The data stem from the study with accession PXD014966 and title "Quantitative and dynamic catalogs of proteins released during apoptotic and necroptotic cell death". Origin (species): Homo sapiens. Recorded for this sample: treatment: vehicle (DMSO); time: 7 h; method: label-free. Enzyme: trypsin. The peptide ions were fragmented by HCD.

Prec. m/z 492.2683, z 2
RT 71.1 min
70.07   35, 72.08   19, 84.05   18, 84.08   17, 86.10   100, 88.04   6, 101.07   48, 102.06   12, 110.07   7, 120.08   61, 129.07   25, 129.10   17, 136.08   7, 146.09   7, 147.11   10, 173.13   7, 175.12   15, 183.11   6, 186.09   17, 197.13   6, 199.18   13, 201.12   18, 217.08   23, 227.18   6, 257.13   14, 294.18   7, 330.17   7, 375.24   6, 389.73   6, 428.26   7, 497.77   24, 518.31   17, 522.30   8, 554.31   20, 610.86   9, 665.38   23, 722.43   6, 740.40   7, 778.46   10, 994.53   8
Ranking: {"FNSLFSLR": "98%"}
Mods: none
Formula: C46H70N12O12
Calculated monoisotopic mass: 982.5236 Da
Precursor error: -1.6 ppm
Bonds covered: 4 of 7
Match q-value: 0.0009
Protein match: Sister chromatid cohesion protein DCC1 (DSCC1, Q9BVC3)
Position in protein: 338-345
Organism: Homo sapiens
Neutral mass: 982.522 Da
Residues whose order the peaks leave open: F1-N2, S3-L4, S6-L7
Assigned peaks: immonium L/I at 86.10, immonium F at 120.08, y(1) at 175.12, y(3) at 375.24, y(4) at 522.30, y(6) at 722.43
Probable co-eluting peptide: AGQLLSELFTNRK (3+), giving b(2) at 129.07, y(1) at 147.11, b(3) at 257.13, y(4) at 518.31, y(5) at 665.38, y(6) at 778.46, y(8) at 994.53